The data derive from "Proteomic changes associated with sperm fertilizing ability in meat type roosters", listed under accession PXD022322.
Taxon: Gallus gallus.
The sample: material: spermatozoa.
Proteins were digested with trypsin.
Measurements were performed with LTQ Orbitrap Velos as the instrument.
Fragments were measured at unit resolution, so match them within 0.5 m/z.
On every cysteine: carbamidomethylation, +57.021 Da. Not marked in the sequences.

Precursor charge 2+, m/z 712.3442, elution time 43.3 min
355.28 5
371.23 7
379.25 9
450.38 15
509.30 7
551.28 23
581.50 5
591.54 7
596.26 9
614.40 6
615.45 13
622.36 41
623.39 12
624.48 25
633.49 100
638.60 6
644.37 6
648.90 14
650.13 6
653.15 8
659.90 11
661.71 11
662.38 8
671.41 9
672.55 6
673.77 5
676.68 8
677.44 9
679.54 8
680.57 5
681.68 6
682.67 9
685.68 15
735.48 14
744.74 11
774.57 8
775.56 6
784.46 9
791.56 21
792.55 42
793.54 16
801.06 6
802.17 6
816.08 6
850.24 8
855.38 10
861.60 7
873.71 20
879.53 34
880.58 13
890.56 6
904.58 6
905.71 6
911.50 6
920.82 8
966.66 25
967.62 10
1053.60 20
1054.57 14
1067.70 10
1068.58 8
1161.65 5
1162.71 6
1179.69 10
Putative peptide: TGPDSSSGLATAGFR (confidence 0.99)
PTMs: none; Elemental formula: C59H94N18O23; Theoretical neutral mass: 1422.6739 Da; Bond coverage: 10 of 14; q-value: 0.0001; Species: Gallus gallus; Residues whose order the peaks leave open: T1-G2, P3-D4, G13-R15
Ions assigned:
355.28 5 unassigned
371.23 7 b4
379.25 9 y3
450.38 15 y4
509.30 7 unassigned
551.28 23 y5
581.50 5 unassigned
591.54 7 unassigned
596.26 9 unassigned
614.40 6 b7-18
615.45 13 unassigned
622.36 41 y6
623.39 12 y6 isotope
624.48 25 unassigned
633.49 100 y13^2
638.60 6 unassigned
644.37 6 unassigned
648.90 14 unassigned
650.13 6 unassigned
653.15 8 unassigned
659.90 11 unassigned
661.71 11 unassigned
662.38 8 unassigned
671.41 9 b8-18
672.55 6 unassigned
673.77 5 unassigned
676.68 8 unassigned
677.44 9 unassigned
679.54 8 unassigned
680.57 5 unassigned
681.68 6 unassigned
682.67 9 unassigned
685.68 15 unassigned
735.48 14 y7
744.74 11 unassigned
774.57 8 y8-18
775.56 6 unassigned
784.46 9 b9-18
791.56 21 unassigned
792.55 42 y8
793.54 16 y8 isotope
801.06 6 unassigned
802.17 6 unassigned
816.08 6 unassigned
850.24 8 unassigned
855.38 10 b10-18
861.60 7 y9-18
873.71 20 unassigned
879.53 34 y9
880.58 13 y9 isotope
890.56 6 unassigned
904.58 6 unassigned
905.71 6 unassigned
911.50 6 unassigned
920.82 8 unassigned
966.66 25 y10
967.62 10 y10 isotope
1053.60 20 y11
1054.57 14 y11 isotope
1067.70 10 unassigned
1068.58 8 unassigned
1161.65 5 unassigned
1162.71 6 unassigned
1179.69 10 unassigned